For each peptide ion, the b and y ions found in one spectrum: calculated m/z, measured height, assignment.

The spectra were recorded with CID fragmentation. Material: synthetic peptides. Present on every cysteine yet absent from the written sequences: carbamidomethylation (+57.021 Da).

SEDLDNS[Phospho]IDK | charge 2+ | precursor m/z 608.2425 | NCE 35
217.082 | 70 b(2); 262.140 | 30 y(2); 332.109 | 100 b(3); 375.224 | 10 y(3); 442.692 | 20 y(7)²⁺
445.193 | 50 b(4); 500.205 | 20 y(8)²⁺; 542.222 | 60 y(4); 560.220 | 1000 b(5); 564.726 | 30 y(9)²⁺
656.265 | 60 y(5); 674.263 | 20 b(6); 771.292 | 130 y(6); 884.376 | 50 y(7); 954.345 | 10 b(8)
999.403 | 150 y(8); 1069.372 | 20 b(9)

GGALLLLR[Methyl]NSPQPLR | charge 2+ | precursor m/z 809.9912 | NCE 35
299.171 | 250 b(4); 385.256 | 260 y(3); 404.774 | 10 b(8)²⁺; 412.255 | 480 b(5); 491.283 | 40 y(8)²⁺
505.311 | 10 b(10)²⁺; 513.314 | 20 y(4); 525.340 | 560 b(6); 547.825 | 100 y(9)²⁺; 604.367 | 120 y(10)²⁺
610.367 | 690 y(5); 617.867 | 20 b(12)²⁺; 638.424 | 240 b(7); 660.909 | 210 y(11)²⁺; 666.393 | 50 b(13)²⁺
697.399 | 530 y(6); 717.451 | 120 y(12)²⁺; 722.935 | 30 b(14)²⁺; 752.970 | 180 y(13)²⁺; 781.480 | 220 y(14)²⁺
811.442 | 30 y(7); 922.583 | 210 b(9); 981.559 | 180 y(8); 1009.615 | 430 b(10); 1094.643 | 70 y(9)
1106.668 | 40 b(11); 1207.727 | 100 y(10); 1234.727 | 1000 b(12); 1331.779 | 10 b(13); 1444.863 | 540 b(14)

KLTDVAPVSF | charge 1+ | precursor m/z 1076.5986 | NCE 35
449.239 | 210 y(4); 458.261 | 170 b(4); 520.277 | 210 y(5); 557.329 | 180 b(5); 619.345 | 20 y(6)
628.366 | 1000 b(6); 725.419 | 70 b(7); 824.488 | 580 b(8); 835.420 | 40 y(8); 911.520 | 750 b(9)
948.504 | 90 y(9)

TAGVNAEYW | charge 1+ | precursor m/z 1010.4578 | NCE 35
368.160 | 30 y(2); 443.225 | 30 b(5); 497.203 | 100 y(3); 514.262 | 90 b(6); 568.240 | 20 y(4)
643.305 | 330 b(7); 682.283 | 60 y(5); 781.352 | 40 y(6); 806.368 | 1000 b(8); 838.373 | 160 y(7)

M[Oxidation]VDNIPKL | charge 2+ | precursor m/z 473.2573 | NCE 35
247.111 | 80 b(2); 260.197 | 100 y(2); 357.250 | 1000 y(3); 362.138 | 50 b(3); 399.740 | 40 y(7)²⁺
407.710 | 80 b(7)²⁺; 584.377 | 70 y(5); 589.265 | 820 b(5); 686.318 | 70 b(6); 699.404 | 340 y(6)
798.472 | 50 y(7); 814.413 | 40 b(7)

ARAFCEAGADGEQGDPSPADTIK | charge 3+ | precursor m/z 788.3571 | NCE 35
303.644 | 20 b(5)²⁺; 322.684 | 20 y(6)²⁺; 361.245 | 30 y(3); 366.200 | 10 y(7)²⁺; 403.684 | 10 b(7)²⁺
414.727 | 130 y(8)²⁺; 446.251 | 20 b(4); 467.714 | 30 b(9)²⁺; 472.240 | 20 y(9)²⁺; 476.271 | 30 y(4)
500.751 | 10 y(10)²⁺; 525.227 | 20 b(10)²⁺; 547.309 | 20 y(5); 553.738 | 30 b(11)²⁺; 564.780 | 100 y(11)²⁺
606.282 | 50 b(5); 618.259 | 120 b(12)²⁺; 629.302 | 30 y(12)²⁺; 644.361 | 190 y(6); 657.812 | 50 y(13)²⁺
682.288 | 310 b(13)²⁺; 710.799 | 140 b(14)²⁺; 715.326 | 80 y(14)²⁺; 731.393 | 100 y(7); 735.324 | 100 b(6)
750.844 | 60 y(15)²⁺; 768.313 | 1000 b(15)²⁺; 779.355 | 220 y(16)²⁺; 806.361 | 100 b(7); 814.874 | 10 y(17)²⁺
816.839 | 20 b(16)²⁺; 828.446 | 820 y(8); 860.355 | 110 b(17)²⁺; 863.383 | 50 b(8); 879.395 | 20 y(18)²⁺
908.881 | 20 b(18)²⁺; 934.420 | 100 b(9); 943.473 | 120 y(9); 944.400 | 100 b(19)²⁺; 959.410 | 10 y(19)²⁺
1000.495 | 310 y(10); 1001.913 | 180 b(20)²⁺; 1049.447 | 110 b(10); 1052.437 | 30 b(21)²⁺; 1106.468 | 40 b(11)
1108.979 | 70 b(22)²⁺; 1128.553 | 60 y(11); 1235.511 | 80 b(12); 1429.644 | 10 y(14); 1535.618 | 60 b(15)

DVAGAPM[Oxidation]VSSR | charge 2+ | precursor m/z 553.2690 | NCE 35
215.103 | 80 b(2); 262.151 | 50 y(2); 286.140 | 70 b(3); 343.161 | 60 b(4); 346.673 | 70 y(6)²⁺
349.183 | 40 y(3); 382.192 | 10 y(7)²⁺; 410.703 | 10 y(8)²⁺; 414.198 | 500 b(5); 446.221 | 650 y(9)²⁺
448.251 | 50 y(4); 495.755 | 10 y(10)²⁺; 511.251 | 10 b(6); 595.287 | 10 y(5); 658.286 | 30 b(7)
692.340 | 1000 y(6); 757.355 | 40 b(8); 763.377 | 70 y(7); 820.398 | 270 y(8); 844.387 | 60 b(9)
891.435 | 170 y(9); 931.419 | 30 b(10)

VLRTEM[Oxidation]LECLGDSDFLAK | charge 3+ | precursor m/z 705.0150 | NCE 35
213.160 | 21 b(2); 218.150 | 11 y(2); 239.655 | 32 y(4)²⁺; 300.179 | 32 b(5)²⁺; 331.234 | 43 y(3)
369.261 | 75 b(3); 373.697 | 54 b(6)²⁺; 398.198 | 43 y(7)²⁺; 426.709 | 65 y(8)²⁺; 430.239 | 75 b(7)²⁺
470.309 | 54 b(4); 478.302 | 65 y(4); 483.251 | 97 y(9)²⁺; 494.760 | 204 b(8)²⁺; 563.266 | 226 y(10)²⁺
574.776 | 398 b(9)²⁺; 593.329 | 75 y(5); 599.351 | 204 b(5); 627.787 | 97 y(11)²⁺; 631.318 | 677 b(10)²⁺
659.828 | 430 b(11)²⁺; 680.361 | 140 y(6); 684.329 | 183 y(12)²⁺; 717.342 | 75 b(12)²⁺; 746.387 | 43 b(6)
757.847 | 65 y(13)²⁺; 760.858 | 97 b(13)²⁺; 795.388 | 301 y(7); 818.371 | 54 b(14)²⁺; 822.368 | 97 y(14)²⁺
852.410 | 1000 y(8); 859.471 | 75 b(7); 872.892 | 86 y(15)²⁺; 891.906 | 54 b(15)²⁺; 948.448 | 204 b(16)²⁺
950.943 | 151 y(16)²⁺; 965.494 | 183 y(9); 983.966 | 140 b(17)²⁺; 988.513 | 151 b(8); 1007.485 | 32 y(17)²⁺
1125.525 | 140 y(10); 1148.544 | 108 b(9); 1254.567 | 21 y(11); 1261.628 | 32 b(10)

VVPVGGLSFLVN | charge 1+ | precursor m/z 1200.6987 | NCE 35
509.308 | 20 b(6); 622.392 | 40 b(7); 692.398 | 20 y(6); 709.424 | 30 b(8); 749.419 | 10 y(7)
806.441 | 50 y(8); 856.493 | 190 b(9); 905.509 | 20 y(9); 969.577 | 730 b(10); 1002.562 | 940 y(10)
1068.645 | 1000 b(11); 1101.630 | 30 y(11)

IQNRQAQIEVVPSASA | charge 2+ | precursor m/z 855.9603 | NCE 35
432.209 | 480 y(5); 531.277 | 170 y(6); 541.291 | 20 b(9)²⁺; 590.825 | 70 b(10)²⁺; 630.346 | 10 y(7)
640.353 | 100 b(5); 688.886 | 20 b(12)²⁺; 711.390 | 20 b(6); 732.402 | 30 b(13)²⁺; 759.388 | 200 y(8)
767.920 | 100 b(14)²⁺; 799.418 | 20 y(15)²⁺; 811.436 | 130 b(15)²⁺; 839.448 | 50 b(7); 952.532 | 110 b(8)
1000.531 | 10 y(10); 1081.575 | 50 b(9); 1180.643 | 230 b(10); 1279.712 | 1000 b(11)

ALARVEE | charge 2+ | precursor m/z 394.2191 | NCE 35
148.060 | 140 y(1); 185.128 | 280 b(2); 206.637 | 10 b(4)²⁺; 256.166 | 30 b(3); 277.103 | 30 y(2)
320.692 | 90 b(6)²⁺; 358.701 | 30 y(6)²⁺; 376.171 | 70 y(3); 412.267 | 50 b(4); 511.335 | 100 b(5)
532.273 | 60 y(4); 603.310 | 1000 y(5); 640.378 | 380 b(6); 716.394 | 20 y(6)

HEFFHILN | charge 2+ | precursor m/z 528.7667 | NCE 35
246.145 | 110 y(2); 248.648 | 60 y(4)²⁺; 267.109 | 110 b(2); 349.656 | 260 b(5)²⁺; 359.229 | 60 y(3)
406.198 | 220 b(6)²⁺; 414.177 | 50 b(3); 462.740 | 1000 b(7)²⁺; 496.288 | 80 y(4); 561.246 | 60 b(4)
643.356 | 40 y(5); 698.305 | 230 b(5); 790.425 | 170 y(6); 811.389 | 320 b(6); 919.467 | 90 y(7)
924.473 | 40 b(7)